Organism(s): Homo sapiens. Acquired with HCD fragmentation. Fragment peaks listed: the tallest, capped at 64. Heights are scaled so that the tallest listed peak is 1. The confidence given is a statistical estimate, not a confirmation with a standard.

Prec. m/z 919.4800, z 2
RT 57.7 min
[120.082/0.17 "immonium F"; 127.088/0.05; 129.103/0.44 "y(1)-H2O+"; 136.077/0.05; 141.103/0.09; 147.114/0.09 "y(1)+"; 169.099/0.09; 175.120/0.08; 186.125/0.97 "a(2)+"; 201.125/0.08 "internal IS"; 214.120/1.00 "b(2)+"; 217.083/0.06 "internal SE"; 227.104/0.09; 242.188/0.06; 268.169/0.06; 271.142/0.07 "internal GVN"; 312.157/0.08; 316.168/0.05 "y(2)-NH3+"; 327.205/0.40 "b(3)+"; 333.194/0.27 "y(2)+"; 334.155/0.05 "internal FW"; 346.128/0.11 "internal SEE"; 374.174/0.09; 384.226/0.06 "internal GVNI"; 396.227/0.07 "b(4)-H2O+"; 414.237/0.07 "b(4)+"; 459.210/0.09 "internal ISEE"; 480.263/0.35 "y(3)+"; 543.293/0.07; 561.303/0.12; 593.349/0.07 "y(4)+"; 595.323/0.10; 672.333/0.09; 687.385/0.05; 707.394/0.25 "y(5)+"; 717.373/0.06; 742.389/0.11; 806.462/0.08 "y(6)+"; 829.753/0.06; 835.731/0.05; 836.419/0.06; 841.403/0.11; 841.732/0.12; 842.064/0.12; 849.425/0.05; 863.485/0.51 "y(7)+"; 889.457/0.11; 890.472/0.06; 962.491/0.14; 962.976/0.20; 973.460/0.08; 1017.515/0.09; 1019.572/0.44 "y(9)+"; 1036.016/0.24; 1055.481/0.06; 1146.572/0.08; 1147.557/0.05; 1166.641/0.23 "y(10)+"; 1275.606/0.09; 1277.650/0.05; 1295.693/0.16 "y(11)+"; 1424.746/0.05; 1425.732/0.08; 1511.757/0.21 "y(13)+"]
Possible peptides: {"NVISEEFGVGVNIFWK": 0.99}
Elemental formula: C87H128N20O24
Monoisotopic mass: 1836.9410 Da
Intensity explained: 66%
Bond coverage: 13 of 15
Protein's organism: Homo sapiens